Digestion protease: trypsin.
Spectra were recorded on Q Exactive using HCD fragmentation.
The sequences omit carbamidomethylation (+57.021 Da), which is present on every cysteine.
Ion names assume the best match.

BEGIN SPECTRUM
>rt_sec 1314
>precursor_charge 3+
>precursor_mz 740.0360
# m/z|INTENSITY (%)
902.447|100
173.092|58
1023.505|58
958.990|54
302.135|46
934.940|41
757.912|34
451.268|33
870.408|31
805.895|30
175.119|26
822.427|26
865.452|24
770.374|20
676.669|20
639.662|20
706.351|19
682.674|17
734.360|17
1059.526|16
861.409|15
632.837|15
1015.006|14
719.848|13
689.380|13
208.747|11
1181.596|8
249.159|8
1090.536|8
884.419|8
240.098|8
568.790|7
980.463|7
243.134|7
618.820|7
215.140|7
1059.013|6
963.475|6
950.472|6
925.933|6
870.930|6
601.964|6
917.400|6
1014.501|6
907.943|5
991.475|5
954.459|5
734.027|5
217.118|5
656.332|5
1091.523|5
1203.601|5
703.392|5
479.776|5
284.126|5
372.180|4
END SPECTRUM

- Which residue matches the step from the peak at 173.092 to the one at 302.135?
  The separation is 129.043, consistent with glutamate (E) at residue mass 129.043.

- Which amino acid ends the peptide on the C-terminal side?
  It is arginine (R).

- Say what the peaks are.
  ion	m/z
y1 +R	175.119
y3 +YI	451.268
y7	865.452
y8 +D	980.463
y9(2+) +R	568.790
y10(2+) +K	632.837
y11(2+) +L	689.380
y12(2+) +H	757.912
y13(2+) +E	822.427
y14(2+) +C	902.447
y15(2+) +I	958.990
y15(3+)	639.662
y16(2+) +E	1023.505
y16(3+)	682.674
y17(2+) +A	1059.013
y17(3+)	706.351
b2 +TA	173.092
b3 +E	302.135
b15(2+)	884.419
y15-NH3(2+)	950.472
y16-H2O(2+)	1014.501
y16-NH3(2+)	1015.006
b3-H2O	284.126
precursor-H2O(3+)	734.027
precursor-NH3(3+)	734.360
internal EI-CO	215.140
internal EI	243.134

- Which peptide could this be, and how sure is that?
  TAEICEHLKRDGLEDYIR
Confidence in the match: very strong